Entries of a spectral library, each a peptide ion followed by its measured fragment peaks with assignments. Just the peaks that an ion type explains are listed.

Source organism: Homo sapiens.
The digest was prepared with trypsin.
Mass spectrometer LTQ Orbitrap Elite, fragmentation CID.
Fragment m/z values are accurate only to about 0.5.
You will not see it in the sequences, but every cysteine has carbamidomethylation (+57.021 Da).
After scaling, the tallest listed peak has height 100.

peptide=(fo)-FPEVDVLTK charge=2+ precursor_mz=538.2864
248.16 5.5 (y2)
273.13 4.3 (b2)
361.24 7.8 (y3)
362.12 2.5 (y3 13C)
374.24 3.6 (a3)
402.12 15.0 (b3)
441.83 11.7 (y8-H2O++)
450.79 100.0 (y8++)
460.35 7.9 (y4)
473.30 4.8 (a4)
501.24 20.3 (b4)
575.29 49.0 (y5)
616.34 1.7 (b5)
656.41 1.9 (y6-H2O)
674.39 36.7 (y6)
715.33 11.1 (b6)
785.41 2.9 (y7-H2O)
803.39 14.3 (y7)
804.44 1.3 (y7 13C)
828.30 10.3 (b7)
929.52 3.3 (b8)
Match confidence: 90%